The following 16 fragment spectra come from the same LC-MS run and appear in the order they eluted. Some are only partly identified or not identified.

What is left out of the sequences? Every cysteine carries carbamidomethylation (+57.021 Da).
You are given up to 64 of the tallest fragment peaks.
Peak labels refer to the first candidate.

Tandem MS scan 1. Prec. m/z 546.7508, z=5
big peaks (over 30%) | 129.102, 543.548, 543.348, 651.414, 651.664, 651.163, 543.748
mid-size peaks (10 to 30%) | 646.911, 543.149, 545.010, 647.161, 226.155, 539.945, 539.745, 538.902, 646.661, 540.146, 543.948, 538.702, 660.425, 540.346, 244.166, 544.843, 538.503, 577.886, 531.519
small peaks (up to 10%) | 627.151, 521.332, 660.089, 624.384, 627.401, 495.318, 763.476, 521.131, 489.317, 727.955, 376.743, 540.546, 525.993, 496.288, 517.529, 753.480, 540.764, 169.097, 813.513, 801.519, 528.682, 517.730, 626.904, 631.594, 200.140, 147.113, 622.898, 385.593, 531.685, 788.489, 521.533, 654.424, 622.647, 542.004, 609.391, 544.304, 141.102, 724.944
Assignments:
y1 +K: 147.113
y2 +P: 244.166
y7: 801.519
y10²⁺ +PKK: 577.886
y10³⁺: 385.593
y14²⁺: 727.955
y15²⁺ +A: 763.476
y19³⁺: 660.089
y26⁵⁺: 521.131
b2 +KP: 226.155
b6: 496.288
b7 +K: 624.384
b8²⁺ +K: 376.743
b10²⁺ +PK: 489.317
b17²⁺: 788.489
b17³⁺: 525.993
y1-H2O: 129.102
b4-NH3²⁺: 169.097
precursor-H2O⁵⁺: 543.149
precursor-NH3⁵⁺: 543.348
y26⁵⁺ isotope: 521.332
y26⁵⁺ 2nd isotope: 521.533
precursor-NH3⁵⁺ isotope: 543.548
precursor-NH3⁵⁺ 2nd isotope: 543.748
precursor-NH3⁵⁺ 3rd isotope: 543.948
y19³⁺ isotope: 660.425
Interpretation: KPAGAAKKPKKVAGAATPKKSIKKTPK
How sure: strong
Formula: C124H225N37O31; Precursor mass error: +0.3 ppm; Bonds covered: 12 of 26; Organism: Homo sapiens

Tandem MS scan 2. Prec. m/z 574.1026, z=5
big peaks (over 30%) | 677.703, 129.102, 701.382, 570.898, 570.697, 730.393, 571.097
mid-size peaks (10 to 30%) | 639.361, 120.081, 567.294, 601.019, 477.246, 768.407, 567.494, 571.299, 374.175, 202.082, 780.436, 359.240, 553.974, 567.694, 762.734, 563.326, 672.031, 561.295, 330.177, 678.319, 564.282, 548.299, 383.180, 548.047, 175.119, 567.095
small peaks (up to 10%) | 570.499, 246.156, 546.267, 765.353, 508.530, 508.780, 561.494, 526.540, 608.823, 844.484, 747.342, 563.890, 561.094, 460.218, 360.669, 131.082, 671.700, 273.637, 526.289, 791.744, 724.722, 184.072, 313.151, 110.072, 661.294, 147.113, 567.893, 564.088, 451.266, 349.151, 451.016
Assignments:
y1 +R: 175.119
y2 +A: 246.156
y3 +I: 359.240
y10²⁺: 608.823
y13²⁺ +SKK: 780.436
y14²⁺ +K: 844.484
y14³⁺: 563.326
y15³⁺ +I: 601.019
y16³⁺ +D: 639.361
y17³⁺ +D: 677.703
y18³⁺ +A: 701.382
y19³⁺ +S: 730.393
y20³⁺ +N: 768.407
b3 +KSN: 330.177
b4 +F: 477.246
b5 +S: 564.282
b6 +N: 678.319
b7 +S: 765.353
b7²⁺: 383.180
b3-NH3: 313.151
b4-NH3: 460.218
b5-H2O: 546.267
b5-H2O²⁺: 273.637
b6-NH3: 661.294
b7-H2O: 747.342
b7-H2O²⁺: 374.175
precursor-H2O⁵⁺: 570.499
precursor-NH3⁵⁺: 570.697
SN-H2O internal: 184.072
SN internal: 202.082
SNF internal: 349.151
imm F: 120.081
precursor-NH3⁵⁺ isotope: 570.898
precursor-NH3⁵⁺ 2nd isotope: 571.097
precursor-NH3⁵⁺ 3rd isotope: 571.299
Interpretation: KSNFSNSADDIKSKKKREQSNDIAR
How sure: very strong
Formula: C118H200N40O43; Precursor mass error: +2.6 ppm; Bonds covered: 14 of 24; Organism: Homo sapiens

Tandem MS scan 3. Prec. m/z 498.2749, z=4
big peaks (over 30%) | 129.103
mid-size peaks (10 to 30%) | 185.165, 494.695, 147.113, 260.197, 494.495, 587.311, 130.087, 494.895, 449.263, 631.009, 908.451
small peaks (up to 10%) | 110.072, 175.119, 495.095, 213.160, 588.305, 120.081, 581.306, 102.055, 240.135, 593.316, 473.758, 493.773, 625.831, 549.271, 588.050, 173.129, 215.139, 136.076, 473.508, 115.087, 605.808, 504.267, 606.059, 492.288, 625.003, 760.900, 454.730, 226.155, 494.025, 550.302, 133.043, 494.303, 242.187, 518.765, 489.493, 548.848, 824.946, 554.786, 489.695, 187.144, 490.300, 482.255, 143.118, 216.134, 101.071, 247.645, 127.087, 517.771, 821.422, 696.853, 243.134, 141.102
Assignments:
y1 +K: 147.113
y2 +I: 260.197
y4 +CE: 549.271
y7 +GSK: 821.422
y8 +S: 908.451
y8²⁺: 454.730
y9²⁺ +V: 504.267
y10²⁺ +T: 554.786
y12²⁺ +FH: 696.853
y13²⁺ +K: 760.900
y14²⁺ +K: 824.946
y14³⁺: 550.302
y15³⁺ +E: 593.316
y16³⁺ +L: 631.009
y16⁴⁺: 473.508
b2 +VL: 213.160
b8²⁺: 492.288
y1-H2O: 129.103
y1-NH3: 130.087
y2-H2O: 242.187
a2: 185.165
precursor-H2O⁴⁺: 493.773
precursor-NH3⁴⁺: 494.025
imm E: 102.055
imm H: 110.072
imm F: 120.081
imm C(cam): 133.043
y16⁴⁺ isotope: 473.758
Interpretation: VLEKKFHTVSGSKCEIK
How sure: very strong
Formula: C88H148N24O26S; Precursor mass error: -0.6 ppm; Bonds covered: 12 of 16; Organism: Homo sapiens

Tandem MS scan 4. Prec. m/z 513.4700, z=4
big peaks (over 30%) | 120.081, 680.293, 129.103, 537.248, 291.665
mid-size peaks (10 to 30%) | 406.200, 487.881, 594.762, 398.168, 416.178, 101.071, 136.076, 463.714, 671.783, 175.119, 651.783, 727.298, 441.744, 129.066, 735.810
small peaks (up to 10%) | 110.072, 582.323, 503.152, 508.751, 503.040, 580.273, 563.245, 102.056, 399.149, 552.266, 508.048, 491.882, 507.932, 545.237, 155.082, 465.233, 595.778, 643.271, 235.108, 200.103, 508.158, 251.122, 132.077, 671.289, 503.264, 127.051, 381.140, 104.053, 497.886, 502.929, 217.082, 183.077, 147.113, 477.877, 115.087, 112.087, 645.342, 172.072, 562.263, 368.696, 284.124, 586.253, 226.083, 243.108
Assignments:
y1 +R: 175.119
y4 +HNR: 582.323
y4²⁺: 291.665
y6²⁺ +ND: 406.200
y7²⁺ +D: 463.714
y8²⁺ +F: 537.248
y9²⁺ +D: 594.762
y10²⁺ +N: 651.783
y11²⁺ +G: 680.293
b2 +QA: 200.103
b4 +TD: 416.178
b5 +F: 563.245
y9-NH3²⁺: 586.253
y10-NH3²⁺: 643.271
y11-H2O²⁺: 671.289
y11-NH3²⁺: 671.783
y12-H2O²⁺: 735.810
b2-NH3: 183.077
b3-NH3: 284.124
b4-H2O: 398.168
b4-NH3: 399.149
b5-H2O: 545.237
a1: 101.071
GN internal: 172.072
TD internal: 217.082
imm H: 110.072
imm R-NH3: 112.087
imm F: 120.081
Interpretation: QATDFQ(deam)GNDFDNDHNRR
How sure: strong
Lower-ranked matches: QATDFQGNDFDNDHNRR isolated at M+1 [very weak]
Either deamidation, or the instrument picked a heavier isotope.
Formula: C83H119N29O33; Precursor mass error: -0.8 ppm; Bonds covered: 11 of 16; Organism: Homo sapiens

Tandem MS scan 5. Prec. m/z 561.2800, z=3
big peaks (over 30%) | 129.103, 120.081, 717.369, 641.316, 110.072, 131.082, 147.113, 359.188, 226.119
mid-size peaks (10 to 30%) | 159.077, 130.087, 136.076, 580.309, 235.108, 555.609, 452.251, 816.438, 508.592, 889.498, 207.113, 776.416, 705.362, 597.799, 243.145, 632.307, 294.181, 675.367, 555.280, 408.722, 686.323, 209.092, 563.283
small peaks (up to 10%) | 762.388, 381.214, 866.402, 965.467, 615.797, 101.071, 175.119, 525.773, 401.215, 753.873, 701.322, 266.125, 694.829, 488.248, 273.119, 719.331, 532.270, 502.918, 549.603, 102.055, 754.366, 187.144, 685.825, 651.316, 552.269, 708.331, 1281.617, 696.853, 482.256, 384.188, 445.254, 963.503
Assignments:
y1 +K: 147.113
y2 +F: 294.181
y3 +S: 381.214
y4 +A: 452.251
y5 +Q: 580.309
y6 +H: 717.369
y6²⁺: 359.188
y7 +V: 816.438
y7²⁺: 408.722
y8 +F: 963.503
y8²⁺: 482.256
y9²⁺ +S: 525.773
y11²⁺ +GS: 597.799
y12 +S: 1281.617
y12²⁺: 641.316
y13²⁺ +K: 705.362
y14²⁺ +N: 762.388
y14³⁺: 508.592
y15³⁺ +A: 532.270
b2 +SA: 159.077
b3 +N: 273.119
b4 +K: 401.215
b5 +S: 488.248
b7 +GS: 632.307
b8 +S: 719.331
b9 +F: 866.402
b10 +V: 965.467
b12²⁺ +HQ: 615.797
b13²⁺ +A: 651.316
b14²⁺ +S: 694.829
y1-H2O: 129.103
y1-NH3: 130.087
y5-NH3: 563.283
y13-NH3²⁺: 696.853
y14-NH3²⁺: 753.873
b4-NH3: 384.188
b8-H2O: 701.322
b14-H2O²⁺: 685.825
b14-NH3²⁺: 686.323
a2: 131.082
precursor-H2O³⁺: 555.280
precursor-NH3³⁺: 555.609
SF-CO internal: 207.113
SF internal: 235.108
NK internal: 243.145
HQ internal: 266.125
imm Q: 101.071
imm H: 110.072
imm F: 120.081
Interpretation: SANKSGSSFVHQASFK
How sure: very strong
Formula: C73H112N22O24; Precursor mass error: -2.3 ppm; Bonds covered: 14 of 15; Organism: Homo sapiens

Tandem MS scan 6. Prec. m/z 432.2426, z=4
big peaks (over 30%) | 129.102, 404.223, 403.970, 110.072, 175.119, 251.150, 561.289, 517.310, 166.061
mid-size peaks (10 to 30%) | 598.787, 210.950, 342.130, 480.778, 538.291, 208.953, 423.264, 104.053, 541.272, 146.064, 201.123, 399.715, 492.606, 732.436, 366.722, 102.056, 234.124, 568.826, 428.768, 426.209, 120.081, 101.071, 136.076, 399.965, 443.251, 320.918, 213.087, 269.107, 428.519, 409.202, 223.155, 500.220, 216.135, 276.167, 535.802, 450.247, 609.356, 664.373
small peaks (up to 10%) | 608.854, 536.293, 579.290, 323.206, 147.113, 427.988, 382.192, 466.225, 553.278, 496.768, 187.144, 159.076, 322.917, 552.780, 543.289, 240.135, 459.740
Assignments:
y1 +R: 175.119
y2 +T: 276.167
y3 +Q: 404.223
y4 +L: 517.310
y5²⁺ +K: 323.206
y6 +S: 732.436
y6²⁺: 366.722
y7²⁺ +L: 423.264
y8²⁺ +D: 480.778
y10²⁺ +KQ: 608.854
y12³⁺ +MQ: 492.606
y13³⁺ +H: 538.291
y13⁴⁺: 403.970
b2 +IH: 251.150
b3 +M: 382.192
b9²⁺: 541.272
y9-H2O²⁺: 535.802
y9-NH3²⁺: 536.293
y11-NH3²⁺: 664.373
a2: 223.155
precursor-NH3⁴⁺: 427.988
imm Q: 101.071
imm M: 104.053
imm H: 110.072
y10²⁺ isotope: 609.356
Interpretation: IHMQKQDLSKLQTR
How sure: very strong
Formula: C73H128N24O22S; Precursor mass error: +3.3 ppm; Bonds covered: 12 of 13; Organism: Homo sapiens

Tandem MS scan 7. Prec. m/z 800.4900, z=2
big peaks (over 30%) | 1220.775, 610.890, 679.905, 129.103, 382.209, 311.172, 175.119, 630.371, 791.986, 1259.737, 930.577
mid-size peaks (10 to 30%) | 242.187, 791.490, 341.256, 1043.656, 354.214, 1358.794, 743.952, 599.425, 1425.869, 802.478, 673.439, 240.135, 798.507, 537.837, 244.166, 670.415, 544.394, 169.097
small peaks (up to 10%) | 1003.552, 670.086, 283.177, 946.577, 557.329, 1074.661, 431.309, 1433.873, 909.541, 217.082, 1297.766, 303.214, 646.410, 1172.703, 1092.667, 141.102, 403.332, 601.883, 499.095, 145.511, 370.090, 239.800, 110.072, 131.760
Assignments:
y1 +R: 175.119
y2 +K: 303.214
y3 +K: 431.309
y4 +L: 544.394
y5 +E: 673.439
y6 +E: 802.478
y7 +K: 930.577
y8 +L: 1043.656
y9 +E: 1172.703
y10 +S: 1259.737
y10²⁺: 630.371
y11 +V: 1358.794
y11²⁺: 679.905
y12²⁺ +K: 743.952
b2 +LK: 242.187
b3 +V: 341.256
b5 +SE: 557.329
b6 +L: 670.415
b7 +K: 798.507
b11: 1297.766
b12 +K: 1425.869
b8-H2O: 909.541
precursor-H2O²⁺: 791.490
precursor-NH3²⁺: 791.986
SE internal: 217.082
Interpretation: LKVSELKEELKKR
How sure: very strong
Formula: C71H130N20O21; Precursor mass error: -4.1 ppm; Bonds covered: 12 of 12; Organism: Homo sapiens

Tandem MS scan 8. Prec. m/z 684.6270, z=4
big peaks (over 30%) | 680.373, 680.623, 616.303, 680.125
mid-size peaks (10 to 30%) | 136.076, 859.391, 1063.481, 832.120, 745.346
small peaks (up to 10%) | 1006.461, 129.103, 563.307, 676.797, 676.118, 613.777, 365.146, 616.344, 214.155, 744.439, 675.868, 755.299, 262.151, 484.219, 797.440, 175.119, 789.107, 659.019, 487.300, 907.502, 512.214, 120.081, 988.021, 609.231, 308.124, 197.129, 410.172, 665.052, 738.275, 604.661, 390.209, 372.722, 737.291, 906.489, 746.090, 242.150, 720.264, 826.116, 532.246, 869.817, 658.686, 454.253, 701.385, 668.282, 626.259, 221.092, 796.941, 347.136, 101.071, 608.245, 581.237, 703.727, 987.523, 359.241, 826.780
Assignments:
y1 +R: 175.119
y3 +LA: 359.241
y4 +Q: 487.300
y5 +E: 616.344
y6 +K: 744.439
y6²⁺: 372.722
y7 +Y: 907.502
y7²⁺: 454.253
y9²⁺ +AF: 563.307
y16³⁺: 665.052
y18³⁺ +KD: 746.090
y19³⁺ +E: 789.107
y20³⁺ +E: 832.120
y21³⁺ +L: 869.817
b2 +QL: 242.150
b13-H2O²⁺: 796.941
b13-NH3²⁺: 797.440
b15-NH3²⁺: 906.489
b16-H2O²⁺: 987.523
b16-NH3²⁺: 988.021
a1: 101.071
a2: 214.155
precursor-H2O⁴⁺: 680.125
precursor-NH3⁴⁺: 680.373
imm F: 120.081
imm Y: 136.076
precursor-NH3⁴⁺ isotope: 680.623
Interpretation: QLEEKDRVLKKQDAFYKEQLAR
How sure: very strong
Formula: C121H199N35O37; Precursor mass error: +0.8 ppm; Bonds covered: 12 of 21; Organism: Homo sapiens

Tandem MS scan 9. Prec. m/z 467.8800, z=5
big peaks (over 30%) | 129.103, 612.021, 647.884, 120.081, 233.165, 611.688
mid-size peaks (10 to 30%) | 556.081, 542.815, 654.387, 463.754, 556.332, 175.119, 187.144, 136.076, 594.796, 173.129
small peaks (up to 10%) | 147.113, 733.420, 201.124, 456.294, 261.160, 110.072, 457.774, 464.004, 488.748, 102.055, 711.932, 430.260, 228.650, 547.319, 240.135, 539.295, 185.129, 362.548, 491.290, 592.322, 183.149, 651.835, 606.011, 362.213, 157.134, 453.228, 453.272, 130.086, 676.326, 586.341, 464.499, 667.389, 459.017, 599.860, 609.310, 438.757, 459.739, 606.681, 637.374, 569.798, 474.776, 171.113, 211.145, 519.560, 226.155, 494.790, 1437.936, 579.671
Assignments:
y1 +R: 175.119
y7²⁺: 430.260
y9²⁺ +PQ: 542.815
y9³⁺: 362.213
y11²⁺ +PL: 647.884
y12²⁺ +K: 711.932
y16³⁺: 611.688
y17³⁺ +K: 654.387
b2 +IF: 261.160
a2: 233.165
PNAQK internal: 539.295
imm E: 102.055
imm F: 120.081
y9³⁺ isotope: 362.548
y16³⁺ isotope: 612.021
Interpretation: IFIKPNAQKPLPQALSKERR isolated at M+1
How sure: moderate
Lower-ranked matches: IFIKPN(deam)AQKPLPQALSKERR [very weak]; IFIKPNAQ(deam)KPLPQALSKERR [very weak]
Organism: Homo sapiens

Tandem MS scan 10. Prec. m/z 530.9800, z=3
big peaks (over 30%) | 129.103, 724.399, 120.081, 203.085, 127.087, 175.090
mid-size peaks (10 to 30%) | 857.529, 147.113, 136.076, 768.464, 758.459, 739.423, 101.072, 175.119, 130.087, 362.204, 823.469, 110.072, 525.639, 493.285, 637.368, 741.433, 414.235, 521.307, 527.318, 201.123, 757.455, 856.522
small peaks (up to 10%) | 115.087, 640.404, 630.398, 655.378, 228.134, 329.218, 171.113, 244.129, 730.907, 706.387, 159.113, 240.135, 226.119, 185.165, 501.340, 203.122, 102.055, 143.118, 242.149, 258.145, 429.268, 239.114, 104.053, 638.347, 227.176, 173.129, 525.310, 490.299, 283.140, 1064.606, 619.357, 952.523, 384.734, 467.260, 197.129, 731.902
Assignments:
y1 +K: 147.113
y3 +TN: 362.204
y4 +K: 490.299
y5 +F: 637.368
y6 +S: 724.399
y7 +V: 823.469
y9 +LQ: 1064.606
y13²⁺: 739.423
y13³⁺: 493.285
b2 +LG: 171.113
b4 +DK: 414.235
b5 +I: 527.318
b6 +L: 640.404
b7 +Q: 768.464
b7²⁺: 384.734
y1-H2O: 129.103
y1-NH3: 130.087
y2-NH3: 244.129
y5-H2O: 619.357
y6-H2O: 706.387
y8-H2O²⁺: 467.260
y13-NH3²⁺: 730.907
a2: 143.118
a3: 258.145
imm Q: 101.072
imm F: 120.081
Interpretation: LGDKILQVSFKTNK
How sure: very strong
Formula: C72H123N19O21; Precursor mass error: +2.6 ppm; Bonds covered: 11 of 13; Organism: Homo sapiens

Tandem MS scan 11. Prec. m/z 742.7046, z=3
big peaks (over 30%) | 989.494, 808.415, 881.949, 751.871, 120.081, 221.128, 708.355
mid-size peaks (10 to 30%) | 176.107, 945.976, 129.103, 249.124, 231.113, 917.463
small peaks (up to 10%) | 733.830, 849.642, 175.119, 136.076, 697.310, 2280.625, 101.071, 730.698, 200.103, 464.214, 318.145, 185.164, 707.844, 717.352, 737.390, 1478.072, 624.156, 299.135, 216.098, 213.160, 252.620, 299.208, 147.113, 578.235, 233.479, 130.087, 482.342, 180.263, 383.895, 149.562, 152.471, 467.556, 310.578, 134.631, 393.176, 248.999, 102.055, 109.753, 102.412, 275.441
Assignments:
y1 +R: 175.119
y12²⁺: 708.355
y13²⁺ +S: 751.871
y14²⁺ +L: 808.415
y15²⁺ +F: 881.949
y16²⁺ +A: 917.463
y17²⁺ +G: 945.976
y18²⁺ +S: 989.494
b2 +FT: 249.124
b4 +SG: 393.176
b5 +A: 464.214
b2-H2O: 231.113
b3-H2O: 318.145
a2: 221.128
SGA internal: 216.098
imm Q: 101.071
imm E: 102.055
imm F: 120.081
Interpretation: FTSGAFLSPSVSVQECRTPR
How sure: strong
Formula: C96H152N28O31S; Precursor mass error: +0.9 ppm; Bonds covered: 8 of 19; Organism: Homo sapiens

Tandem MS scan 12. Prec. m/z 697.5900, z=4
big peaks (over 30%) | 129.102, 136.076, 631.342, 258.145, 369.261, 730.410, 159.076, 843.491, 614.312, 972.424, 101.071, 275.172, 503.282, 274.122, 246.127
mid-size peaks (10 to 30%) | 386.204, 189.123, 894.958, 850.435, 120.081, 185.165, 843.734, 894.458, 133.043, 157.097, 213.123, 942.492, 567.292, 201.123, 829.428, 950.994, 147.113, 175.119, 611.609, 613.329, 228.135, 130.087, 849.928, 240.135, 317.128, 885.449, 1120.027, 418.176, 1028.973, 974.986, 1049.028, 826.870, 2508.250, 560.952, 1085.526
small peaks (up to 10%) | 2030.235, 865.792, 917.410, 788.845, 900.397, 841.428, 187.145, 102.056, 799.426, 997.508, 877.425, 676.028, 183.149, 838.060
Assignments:
y1 +K: 147.113
y2 +Q: 275.172
y4 +VE: 503.282
y5 +Q: 631.342
y6 +V: 730.410
y7 +L: 843.491
y13²⁺: 829.428
y15²⁺ +YQ: 974.986
y19³⁺: 843.734
b2 +TG: 159.076
b3 +V: 258.145
b4 +C: 418.176
b13²⁺: 826.870
b15²⁺ +YQ: 972.424
b16²⁺ +L: 1028.973
b20³⁺: 838.060
y1-H2O: 129.102
y1-NH3: 130.087
y3-H2O: 386.204
y5-H2O: 613.329
y5-NH3: 614.312
y17-NH3²⁺: 1120.027
b3-H2O: 240.135
GV internal: 157.097
VQ internal: 228.135
CI-CO internal: 246.127
CI internal: 274.122
GVC internal: 317.128
imm Q: 101.071
imm E: 102.056
imm F: 120.081
imm C(cam): 133.043
imm Y: 136.076
Interpretation: TGVCICFYQHKEEYQLVQVEQK isolated at M+1
How sure: strong
Formula: C123H188N32O38S2; Bonds covered: 12 of 21; Organism: Homo sapiens

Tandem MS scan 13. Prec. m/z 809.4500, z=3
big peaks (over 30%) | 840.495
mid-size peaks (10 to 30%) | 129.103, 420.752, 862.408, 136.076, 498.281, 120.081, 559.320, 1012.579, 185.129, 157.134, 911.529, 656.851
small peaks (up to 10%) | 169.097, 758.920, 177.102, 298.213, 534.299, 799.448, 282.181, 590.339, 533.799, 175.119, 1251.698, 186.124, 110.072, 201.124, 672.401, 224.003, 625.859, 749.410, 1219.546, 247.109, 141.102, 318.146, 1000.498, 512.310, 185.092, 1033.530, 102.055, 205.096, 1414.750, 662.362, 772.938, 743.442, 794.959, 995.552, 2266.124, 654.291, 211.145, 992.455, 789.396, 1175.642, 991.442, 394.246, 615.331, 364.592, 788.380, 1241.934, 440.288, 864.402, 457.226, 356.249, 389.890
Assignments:
y1 +R: 175.119
y5: 559.320
y6 +L: 672.401
y7 +A: 743.442
y8 +P: 840.495
y8²⁺: 420.752
y9 +A: 911.529
y10 +T: 1012.579
y11 +Y: 1175.642
b2 +AL: 185.129
b3 +P: 282.181
b12: 1251.698
b13 +Y: 1414.750
y10-NH3: 995.552
y10-NH3²⁺: 498.281
y12-NH3²⁺: 615.331
a2: 157.134
AP-CO internal: 141.102
AP internal: 169.097
PS internal: 185.092
SI internal: 201.124
LP internal: 211.145
PLTK internal: 440.288
imm Y: 136.076
Interpretation: ALPLTKVVQN(deam)DAYTAPALPSSIR
How sure: weak
Lower-ranked matches: ALPLTKVVQ(deam)NDAYTAPALPSSIR [very weak]; ALPLTKVVQNDAYTAPALPSSIR isolated at M+1 [very weak]
Organism: Homo sapiens

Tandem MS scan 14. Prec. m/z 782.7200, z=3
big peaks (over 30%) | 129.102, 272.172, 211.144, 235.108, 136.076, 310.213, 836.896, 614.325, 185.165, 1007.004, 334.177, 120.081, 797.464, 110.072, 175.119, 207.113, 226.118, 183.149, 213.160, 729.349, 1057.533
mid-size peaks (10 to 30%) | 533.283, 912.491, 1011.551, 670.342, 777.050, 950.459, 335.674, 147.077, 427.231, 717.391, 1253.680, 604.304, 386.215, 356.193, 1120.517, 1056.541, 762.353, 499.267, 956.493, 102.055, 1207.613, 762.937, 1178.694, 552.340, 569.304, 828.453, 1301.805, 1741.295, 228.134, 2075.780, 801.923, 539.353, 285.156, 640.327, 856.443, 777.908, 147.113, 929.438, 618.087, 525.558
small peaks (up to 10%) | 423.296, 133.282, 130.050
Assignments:
y1 +R: 175.119
y2 +P: 272.172
y3 +N: 386.215
y4 +F: 533.283
y5 +H: 670.342
y5²⁺: 335.674
y8 +LCL: 1056.541
y14²⁺: 836.896
y16²⁺ +NL: 950.459
y17²⁺ +L: 1007.004
b2 +SF: 235.108
b3 +V: 334.177
a2: 207.113
precursor-NH3³⁺: 777.050
NLG internal: 285.156
imm H: 110.072
imm F: 120.081
Interpretation: SFVLNLGKDSNN(deam)LCLHFNPR
How sure: weak
Lower-ranked matches: SFVLNLGKDSN(deam)NLCLHFNPR [very weak]
Localization is not certain.
Organism: Homo sapiens

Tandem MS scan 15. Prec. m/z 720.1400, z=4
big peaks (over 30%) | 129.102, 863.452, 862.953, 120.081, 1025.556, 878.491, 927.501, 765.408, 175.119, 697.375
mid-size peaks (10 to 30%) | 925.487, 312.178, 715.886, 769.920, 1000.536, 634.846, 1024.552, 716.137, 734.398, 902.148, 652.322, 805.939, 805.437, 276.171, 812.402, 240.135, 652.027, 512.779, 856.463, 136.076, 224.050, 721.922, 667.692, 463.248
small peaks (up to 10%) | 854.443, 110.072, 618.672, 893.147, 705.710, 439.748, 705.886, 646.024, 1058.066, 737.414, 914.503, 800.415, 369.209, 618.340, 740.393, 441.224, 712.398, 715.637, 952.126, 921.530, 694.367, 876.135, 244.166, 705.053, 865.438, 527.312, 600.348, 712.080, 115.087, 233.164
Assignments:
y1 +R: 175.119
y2 +H: 312.178
y3 +E: 441.224
y5 +QK: 697.375
y6 +D: 812.402
y7 +L: 925.487
y7²⁺: 463.248
y8 +V: 1024.552
y8²⁺: 512.779
y12²⁺: 734.398
y13²⁺ +A: 769.920
y14²⁺ +A: 805.437
y15²⁺ +D: 862.953
y16³⁺ +K: 618.340
y17²⁺ +F: 1000.536
y18³⁺ +L: 705.053
b6: 652.322
b7 +I: 765.408
b8 +L: 878.491
b8²⁺: 439.748
b9 +F: 1025.556
b11²⁺ +KD: 634.846
b13²⁺ +AA: 705.886
b16²⁺ +SVE: 863.452
b17²⁺ +K: 927.501
b17³⁺: 618.672
b14-H2O²⁺: 740.393
b16-H2O²⁺: 854.443
a7: 737.414
precursor-H2O⁴⁺: 715.637
precursor-NH3⁴⁺: 715.886
FK internal: 276.171
imm H: 110.072
imm F: 120.081
precursor-NH3⁴⁺ isotope: 716.137
y14²⁺ isotope: 805.939
Interpretation: SRGFGFILFKDAASVEKVLDQKEHR
How sure: very strong
Formula: C130H205N37O37; Precursor mass error: +0.4 ppm; Bonds covered: 16 of 24; Organism: Homo sapiens

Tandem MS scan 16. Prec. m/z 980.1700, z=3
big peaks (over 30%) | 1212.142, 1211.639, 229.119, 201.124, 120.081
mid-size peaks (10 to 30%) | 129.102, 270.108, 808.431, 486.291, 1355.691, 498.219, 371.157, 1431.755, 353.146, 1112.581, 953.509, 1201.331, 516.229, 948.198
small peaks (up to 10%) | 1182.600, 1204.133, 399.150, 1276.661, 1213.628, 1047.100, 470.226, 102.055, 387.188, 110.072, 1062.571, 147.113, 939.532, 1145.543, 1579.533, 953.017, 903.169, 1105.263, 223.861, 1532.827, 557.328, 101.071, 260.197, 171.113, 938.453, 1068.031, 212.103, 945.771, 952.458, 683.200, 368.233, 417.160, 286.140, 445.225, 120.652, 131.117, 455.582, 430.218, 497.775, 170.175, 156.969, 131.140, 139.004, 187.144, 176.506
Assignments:
y1 +K: 147.113
y2 +L: 260.197
y4 +PE: 486.291
y5 +A: 557.328
y13: 1431.755
y17²⁺: 953.509
y19²⁺ +AF: 1062.571
y22²⁺ +PTT: 1212.142
y23²⁺ +E: 1276.661
y25²⁺ +GT: 1355.691
b2 +VE: 229.119
b3 +G: 286.140
b4 +T: 387.188
b5 +E: 516.229
y1-H2O: 129.102
b5-H2O: 498.219
a2: 201.124
EGTE internal: 417.160
imm E: 102.055
imm F: 120.081
Interpretation: VEGTEPTTAFN(deam)LFVGNLNFNKSAPELK
How sure: moderate
Lower-ranked matches: VEGTEPTTAFNLFVGNLNFNKSAPELK isolated at M+1 [very weak]
Either deamidation, or the instrument picked a heavier isotope.
Organism: Homo sapiens

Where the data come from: The sample was obtained from Homo sapiens. Sample conditions: strain: K562; material: nuclear fraction; extract: total protein; method: nanoLC-MS/MS Q Exactive Plus, data-dependent; fraction: unfractionated. The proteins were cleaved with trypsin. Fragmented using HCD.